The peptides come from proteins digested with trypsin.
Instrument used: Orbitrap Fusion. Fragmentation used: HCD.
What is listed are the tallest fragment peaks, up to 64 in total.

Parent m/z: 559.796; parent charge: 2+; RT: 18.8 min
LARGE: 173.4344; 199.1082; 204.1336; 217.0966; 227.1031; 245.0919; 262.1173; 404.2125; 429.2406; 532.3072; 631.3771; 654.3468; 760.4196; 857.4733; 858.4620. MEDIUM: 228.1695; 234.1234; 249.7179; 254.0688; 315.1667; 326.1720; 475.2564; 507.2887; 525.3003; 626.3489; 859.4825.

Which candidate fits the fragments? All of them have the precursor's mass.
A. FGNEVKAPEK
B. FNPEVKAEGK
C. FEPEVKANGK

Answer: B (FNPEVKAEGK). b and y ions matched: 0 for A, 8 for B and 1 for C.

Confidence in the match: firm, 99%
Matched peaks:
y8: 857.47
y8²⁺: 429.24
y6: 631.38
b2: 262.12
y4: 404.21
int(PEVKAE): 654.35
int(PE): 227.10
b2-NH3: 245.09
y5: 532.31
int(PE-CO): 199.11
y2: 204.13
y7: 760.42
int(PEV): 326.17
a2: 234.12
int(PEVKA): 525.30
y3-H2O: 315.17
int(VK): 228.17